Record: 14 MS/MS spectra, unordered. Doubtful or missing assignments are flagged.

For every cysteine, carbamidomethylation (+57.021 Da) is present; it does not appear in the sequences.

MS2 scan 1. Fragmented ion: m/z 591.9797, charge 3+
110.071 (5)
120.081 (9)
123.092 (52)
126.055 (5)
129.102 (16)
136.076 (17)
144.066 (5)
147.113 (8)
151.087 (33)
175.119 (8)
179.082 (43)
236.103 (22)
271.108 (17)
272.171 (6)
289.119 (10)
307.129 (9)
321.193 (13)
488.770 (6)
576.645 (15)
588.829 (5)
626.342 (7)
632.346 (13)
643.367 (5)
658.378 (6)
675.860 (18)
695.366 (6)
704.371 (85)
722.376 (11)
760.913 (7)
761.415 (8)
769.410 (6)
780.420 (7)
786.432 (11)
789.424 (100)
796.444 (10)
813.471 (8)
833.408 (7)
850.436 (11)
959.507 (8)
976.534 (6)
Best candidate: SLSKLNLCEDVSRPR (60%)
Annotation:
  175.12 y1
  272.17 y2
  643.37 b6
  626.34 b6-NH3

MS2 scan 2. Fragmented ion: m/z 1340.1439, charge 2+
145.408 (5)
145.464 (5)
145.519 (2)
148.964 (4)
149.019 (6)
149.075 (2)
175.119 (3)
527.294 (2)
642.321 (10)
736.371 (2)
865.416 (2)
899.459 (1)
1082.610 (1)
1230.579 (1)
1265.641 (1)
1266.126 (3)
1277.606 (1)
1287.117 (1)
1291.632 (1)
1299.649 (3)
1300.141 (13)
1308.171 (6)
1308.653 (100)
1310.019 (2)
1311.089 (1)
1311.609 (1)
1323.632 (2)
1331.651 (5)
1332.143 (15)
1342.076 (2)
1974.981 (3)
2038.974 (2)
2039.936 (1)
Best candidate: RLQEDKEQM[+15.9949]AQQLAEETQGFQR (90%)
PTMs: oxidation on M9
Monoisotopic mass: 2678.2718 Da
Share of listed intensity explained: 9%
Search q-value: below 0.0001
Residues the ladder does not order: R1-E4, K6-E7, Q8-E15, T17-Q21
Annotation:
  175.12 y1
  736.37 y6
  865.42 y7
  527.29 b4
  642.32 b5
  899.46 b7

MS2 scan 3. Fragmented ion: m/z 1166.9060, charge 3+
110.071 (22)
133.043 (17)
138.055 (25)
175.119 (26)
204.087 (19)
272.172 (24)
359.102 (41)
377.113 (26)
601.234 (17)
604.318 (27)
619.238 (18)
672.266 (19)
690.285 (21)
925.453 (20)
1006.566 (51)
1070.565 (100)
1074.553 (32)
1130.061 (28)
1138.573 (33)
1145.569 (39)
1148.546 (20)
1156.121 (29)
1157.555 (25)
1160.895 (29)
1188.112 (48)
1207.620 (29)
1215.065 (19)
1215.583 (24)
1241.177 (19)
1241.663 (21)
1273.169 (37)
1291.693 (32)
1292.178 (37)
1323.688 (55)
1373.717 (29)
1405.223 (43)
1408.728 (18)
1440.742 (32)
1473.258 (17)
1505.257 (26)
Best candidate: ESCLEAYTGIVQGLKGDQENVHPDVM[+15.9949]LVQPR (90%)
PTMs: oxidation on M26
Monoisotopic mass: 3497.6919 Da
Share of listed intensity explained: 78%
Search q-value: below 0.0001
Residues the ladder does not order: E1-C3, G9-I10, G13-K15, G16-V21, P23-Q29
Annotation:
  175.12 y1
  272.17 y2
  1070.57 y9
  1207.62 y10
  604.32 y10++
  925.45 y16++
  1074.55 y19++
  1138.57 y20++
  1188.11 y21++
  1273.17 y23++
  1323.69 y24++
  1405.22 y25++
  1440.74 y26++
  1505.26 y27++
  377.11 b3
  619.24 b5
  690.29 b6
  1215.07 b22++
  1006.57 y9-CH4SO
  1130.06 y20-NH3++
  1291.69 y24-CH4SO++
  1473.26 y27-CH4SO++
  359.10 b3-H2O
  601.23 b5-H2O
  672.27 b6-H2O
  1145.57 parent-CH4SO+++
  1160.90 parent-H2O+++
  110.07 H immonium
  133.04 C(cam) immonium

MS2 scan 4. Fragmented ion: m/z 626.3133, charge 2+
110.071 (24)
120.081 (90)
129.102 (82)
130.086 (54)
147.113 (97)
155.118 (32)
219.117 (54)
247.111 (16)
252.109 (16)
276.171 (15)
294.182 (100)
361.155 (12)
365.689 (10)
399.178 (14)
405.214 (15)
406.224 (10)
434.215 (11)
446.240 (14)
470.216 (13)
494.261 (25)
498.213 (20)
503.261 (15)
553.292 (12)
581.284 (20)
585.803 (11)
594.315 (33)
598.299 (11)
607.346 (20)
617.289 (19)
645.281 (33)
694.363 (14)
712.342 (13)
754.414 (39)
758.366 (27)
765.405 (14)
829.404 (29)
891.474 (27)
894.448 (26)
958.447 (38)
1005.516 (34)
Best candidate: M[+15.9949]VNHFIAEFK (99%)
PTMs: oxidation on M1
Monoisotopic mass: 1250.6118 Da
Share of listed intensity explained: 92%
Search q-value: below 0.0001
Residues the ladder does not order: M1-V2
Annotation:
  147.11 y1
  294.18 y2
  494.26 y4
  607.35 y5
  754.41 y6
  891.47 y7
  446.24 y7++
  1005.52 y8
  503.26 y8++
  247.11 b2
  361.16 b3
  498.21 b4
  645.28 b5
  758.37 b6
  829.40 b7
  958.45 b8
  129.10 y1-H2O
  130.09 y1-NH3
  276.17 y2-H2O
  405.21 y3-H2O
  434.22 b4-CH4SO
  581.28 b5-CH4SO
  694.36 b6-CH4SO
  765.41 b7-CH4SO
  894.45 b8-CH4SO
  219.12 a2
  470.22 a4
  617.29 a5
  594.32 parent-CH4SO++
  252.11 int NH
  399.18 int NHF
  110.07 H immonium
  120.08 F immonium

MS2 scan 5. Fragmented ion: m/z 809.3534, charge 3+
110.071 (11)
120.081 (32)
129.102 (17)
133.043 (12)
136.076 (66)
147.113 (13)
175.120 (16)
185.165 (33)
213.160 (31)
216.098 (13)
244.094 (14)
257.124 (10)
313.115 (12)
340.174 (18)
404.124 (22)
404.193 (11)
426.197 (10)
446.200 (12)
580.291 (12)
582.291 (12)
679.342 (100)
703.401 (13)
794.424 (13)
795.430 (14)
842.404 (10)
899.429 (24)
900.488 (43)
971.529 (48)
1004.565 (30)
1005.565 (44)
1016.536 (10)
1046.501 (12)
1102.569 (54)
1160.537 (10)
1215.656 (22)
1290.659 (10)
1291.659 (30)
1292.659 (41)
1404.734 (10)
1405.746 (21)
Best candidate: NECLWTDM[+15.9949]LSNFGYPGYQSK (90%)
PTMs: oxidation on M8
Monoisotopic mass: 2425.0355 Da
Share of listed intensity explained: 40%
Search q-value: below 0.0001
Residues the ladder does not order: N1-E2, L4-S10, G16-S19
Annotation:
  147.11 y1
  582.29 y5
  679.34 y6
  340.17 y6++
  842.40 y7
  899.43 y8
  1046.50 y9
  1160.54 y10
  244.09 b2
  404.12 b3
  129.10 y1-H2O
  216.10 a2
  120.08 F immonium
  133.04 C(cam) immonium
  136.08 Y immonium

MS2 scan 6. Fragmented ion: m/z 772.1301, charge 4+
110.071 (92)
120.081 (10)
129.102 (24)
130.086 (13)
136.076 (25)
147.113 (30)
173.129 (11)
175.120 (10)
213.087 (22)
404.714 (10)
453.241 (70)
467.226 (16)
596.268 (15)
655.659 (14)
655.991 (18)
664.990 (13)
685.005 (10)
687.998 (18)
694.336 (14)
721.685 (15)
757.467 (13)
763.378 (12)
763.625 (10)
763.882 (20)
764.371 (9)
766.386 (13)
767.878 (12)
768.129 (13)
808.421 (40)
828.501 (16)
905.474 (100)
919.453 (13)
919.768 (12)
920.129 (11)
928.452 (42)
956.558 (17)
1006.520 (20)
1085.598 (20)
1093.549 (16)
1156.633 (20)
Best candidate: [+42.0106]-MSTVHEILCKLSLEGDHSTPPSAYGSVK (60%)
Annotation:
  147.11 y1
  808.42 y8
  404.71 y8++
  905.47 y9
  453.24 y9++
  1006.52 y10
  1093.55 y11
  928.45 b16++
  664.99 b17+++
  129.10 y1-H2O
  130.09 y1-NH3
  694.34 y7-NH3
  919.45 b16-H2O++
  767.88 parent-NH3++++
  467.23 int TVHE
  110.07 H immonium
  136.08 Y immonium
  768.13 parent-NH3++++ iso1

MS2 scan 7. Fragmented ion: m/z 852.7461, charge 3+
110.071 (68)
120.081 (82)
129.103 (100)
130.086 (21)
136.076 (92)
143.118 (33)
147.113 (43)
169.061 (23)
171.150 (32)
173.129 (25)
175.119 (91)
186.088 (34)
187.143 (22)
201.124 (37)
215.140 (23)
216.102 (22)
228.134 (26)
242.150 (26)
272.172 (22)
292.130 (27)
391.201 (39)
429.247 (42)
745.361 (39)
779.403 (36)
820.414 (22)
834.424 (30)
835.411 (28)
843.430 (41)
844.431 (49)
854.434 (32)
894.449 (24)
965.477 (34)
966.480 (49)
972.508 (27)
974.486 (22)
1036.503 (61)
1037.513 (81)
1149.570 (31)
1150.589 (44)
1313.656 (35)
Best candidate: VVQEENQHMQM[+15.9949]TIQALQDELR (35%); else VVQEENQHM[+15.9949]QMTIQALQDELR (20%)
Too few site-determining ions to place the modification firmly.
Annotation under the best match:
  175.12 y1
  972.51 y8
  171.15 a2
  110.07 H immonium

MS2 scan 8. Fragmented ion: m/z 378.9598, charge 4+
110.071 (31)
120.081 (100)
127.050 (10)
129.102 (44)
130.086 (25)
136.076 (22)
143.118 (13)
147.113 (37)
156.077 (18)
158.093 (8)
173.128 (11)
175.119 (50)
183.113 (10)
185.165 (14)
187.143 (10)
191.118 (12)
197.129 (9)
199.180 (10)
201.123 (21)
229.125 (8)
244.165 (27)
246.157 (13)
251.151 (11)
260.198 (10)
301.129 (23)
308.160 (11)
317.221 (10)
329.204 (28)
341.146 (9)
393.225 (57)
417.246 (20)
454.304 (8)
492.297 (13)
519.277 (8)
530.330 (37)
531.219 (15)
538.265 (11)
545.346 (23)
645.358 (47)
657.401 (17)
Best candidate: GNIHLKPSFSDGLK (90%)
PTMs: none
Monoisotopic mass: 1511.8096 Da
Share of listed intensity explained: 31%
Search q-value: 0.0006
Residues the ladder does not order: G1-F9, S10-D11
Annotation:
  147.11 y1
  260.20 y2
  317.22 y3
  519.28 y5
  129.10 y1-H2O
  130.09 y1-NH3
  110.07 H immonium
  120.08 F immonium

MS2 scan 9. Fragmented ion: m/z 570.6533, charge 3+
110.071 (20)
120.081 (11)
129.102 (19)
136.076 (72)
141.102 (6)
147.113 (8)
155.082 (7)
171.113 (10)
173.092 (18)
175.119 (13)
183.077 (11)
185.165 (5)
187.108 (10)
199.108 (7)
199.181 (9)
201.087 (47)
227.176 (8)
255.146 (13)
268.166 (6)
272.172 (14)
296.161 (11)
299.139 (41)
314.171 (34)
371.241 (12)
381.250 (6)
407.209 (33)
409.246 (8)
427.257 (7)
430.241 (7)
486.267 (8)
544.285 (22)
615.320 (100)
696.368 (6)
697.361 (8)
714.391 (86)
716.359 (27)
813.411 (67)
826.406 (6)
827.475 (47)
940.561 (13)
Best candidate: APQAPLHSVVQQLHGK (60%)
Annotation:
  147.11 y1
  129.10 y1-H2O
  187.11 y2-NH3
  141.10 a2
  110.07 H immonium

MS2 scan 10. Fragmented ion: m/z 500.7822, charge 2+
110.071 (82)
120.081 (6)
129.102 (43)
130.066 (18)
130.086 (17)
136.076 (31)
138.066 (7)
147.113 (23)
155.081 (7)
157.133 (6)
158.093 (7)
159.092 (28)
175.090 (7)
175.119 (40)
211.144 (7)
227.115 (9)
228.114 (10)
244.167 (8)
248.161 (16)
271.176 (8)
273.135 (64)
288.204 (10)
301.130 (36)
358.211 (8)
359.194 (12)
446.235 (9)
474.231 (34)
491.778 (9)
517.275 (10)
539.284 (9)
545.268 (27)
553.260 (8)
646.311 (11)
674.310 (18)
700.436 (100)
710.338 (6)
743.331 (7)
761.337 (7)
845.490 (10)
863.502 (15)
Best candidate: HYPLTTLR (99%)
PTMs: none
Monoisotopic mass: 999.5502 Da
Share of listed intensity explained: 53%
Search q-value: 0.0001
Residues the ladder does not order: P3-T6
Annotation:
  175.12 y1
  288.20 y2
  700.44 y6
  863.50 y7
  301.13 b2
  158.09 y1-NH3
  271.18 y2-NH3
  845.49 y7-H2O
  273.14 a2
  491.78 parent-H2O++
  211.14 int PL
  110.07 H immonium
  136.08 Y immonium

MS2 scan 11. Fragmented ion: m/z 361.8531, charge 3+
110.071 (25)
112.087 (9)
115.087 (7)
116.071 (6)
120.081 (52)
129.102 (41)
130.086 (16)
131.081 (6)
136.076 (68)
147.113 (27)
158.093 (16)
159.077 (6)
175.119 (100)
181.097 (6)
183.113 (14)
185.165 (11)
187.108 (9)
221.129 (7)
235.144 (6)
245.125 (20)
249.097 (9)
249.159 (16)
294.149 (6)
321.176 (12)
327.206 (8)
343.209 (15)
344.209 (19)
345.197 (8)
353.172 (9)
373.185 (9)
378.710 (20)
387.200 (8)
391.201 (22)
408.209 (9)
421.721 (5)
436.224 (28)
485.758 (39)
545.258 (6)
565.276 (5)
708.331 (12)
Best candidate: VYIYHSSSK (99%)
PTMs: none
Monoisotopic mass: 1082.5397 Da
Share of listed intensity explained: 34%
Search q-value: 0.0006
Residues the ladder does not order: V1-I3, Y4-H5
Annotation:
  147.11 y1
  321.18 y3
  408.21 y4
  708.33 y6
  129.10 y1-H2O
  130.09 y1-NH3
  245.13 b2-H2O
  373.19 b6-H2O++
  235.14 a2
  110.07 H immonium
  136.08 Y immonium

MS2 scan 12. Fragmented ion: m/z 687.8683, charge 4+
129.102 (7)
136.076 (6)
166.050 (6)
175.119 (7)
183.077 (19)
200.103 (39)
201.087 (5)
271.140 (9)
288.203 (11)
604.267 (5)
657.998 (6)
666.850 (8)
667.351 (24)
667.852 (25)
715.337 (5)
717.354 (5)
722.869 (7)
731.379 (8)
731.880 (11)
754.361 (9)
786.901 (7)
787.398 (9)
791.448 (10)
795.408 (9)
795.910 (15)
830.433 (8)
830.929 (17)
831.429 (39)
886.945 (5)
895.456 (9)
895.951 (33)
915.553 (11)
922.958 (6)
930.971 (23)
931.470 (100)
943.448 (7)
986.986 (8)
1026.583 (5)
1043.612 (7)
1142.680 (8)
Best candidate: KALHEGVGSGSGSPDGAVVQGLVEKLEK (60%)
Annotation:
  915.55 y8
  1043.61 y9
  1142.68 y10
  791.45 y15++
  754.36 b17++
  129.10 y1-H2O
  1026.58 y9-NH3

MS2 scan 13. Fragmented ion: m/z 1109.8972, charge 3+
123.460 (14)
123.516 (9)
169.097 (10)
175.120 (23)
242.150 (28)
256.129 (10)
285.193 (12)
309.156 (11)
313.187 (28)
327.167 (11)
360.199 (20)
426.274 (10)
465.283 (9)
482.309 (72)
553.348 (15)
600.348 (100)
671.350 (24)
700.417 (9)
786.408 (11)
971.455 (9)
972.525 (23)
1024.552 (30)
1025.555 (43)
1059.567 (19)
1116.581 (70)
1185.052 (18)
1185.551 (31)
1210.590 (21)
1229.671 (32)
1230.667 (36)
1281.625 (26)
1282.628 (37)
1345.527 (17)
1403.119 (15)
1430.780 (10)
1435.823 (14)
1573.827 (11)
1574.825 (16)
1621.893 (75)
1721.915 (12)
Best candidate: GPSPRPPATAYDAPASAFGSSLLGSGGSAFAPPLR (90%)
PTMs: none
Monoisotopic mass: 3326.6684 Da
Share of listed intensity explained: 45%
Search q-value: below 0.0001
Residues the ladder does not order: G1-D12, P14-F18, G19-L22, G26-A29, P32-L34
Annotation:
  175.12 y1
  482.31 y4
  553.35 y5
  700.42 y6
  972.53 y10
  1059.57 y11
  1116.58 y12
  1229.67 y13
  1573.83 y17
  1210.59 b12
  1281.63 b13
  465.28 y4-NH3
  256.13 int PAS
  327.17 int APAS
  1230.67 y13 iso1
  1282.63 b13 iso1
  1574.83 y17 iso1

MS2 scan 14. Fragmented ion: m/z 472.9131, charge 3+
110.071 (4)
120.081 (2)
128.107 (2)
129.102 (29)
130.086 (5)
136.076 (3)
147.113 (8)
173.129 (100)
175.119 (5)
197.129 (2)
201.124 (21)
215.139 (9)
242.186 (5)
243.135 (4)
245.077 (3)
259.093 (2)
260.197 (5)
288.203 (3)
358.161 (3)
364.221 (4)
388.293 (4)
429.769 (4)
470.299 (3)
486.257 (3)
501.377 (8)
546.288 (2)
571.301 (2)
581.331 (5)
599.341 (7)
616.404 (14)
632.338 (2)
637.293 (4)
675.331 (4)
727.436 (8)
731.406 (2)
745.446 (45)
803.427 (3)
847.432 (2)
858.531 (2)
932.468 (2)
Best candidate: LEELEKEEELR (90%)
PTMs: none
Monoisotopic mass: 1415.7144 Da
Share of listed intensity explained: 9%
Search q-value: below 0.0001
Residues the ladder does not order: L1-E2, E3-L4
Annotation:
  175.12 y1
  288.20 y2
  546.29 y4
  675.33 y5
  803.43 y6
  932.47 y7
  243.14 b2
  215.14 a2

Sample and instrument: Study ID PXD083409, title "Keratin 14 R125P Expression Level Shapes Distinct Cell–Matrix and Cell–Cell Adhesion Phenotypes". Sample source (organism): Homo sapiens. Conditions of this sample: material: integrin adhesion complexes from keratinocytes; time: 72 h culture; extract: DTBP-crosslinked integrin adhesion complex isolation, in-gel trypsin digestion. Cleavage enzyme: trypsin. The mass spectrometer used for acquisition was Q Exactive HF.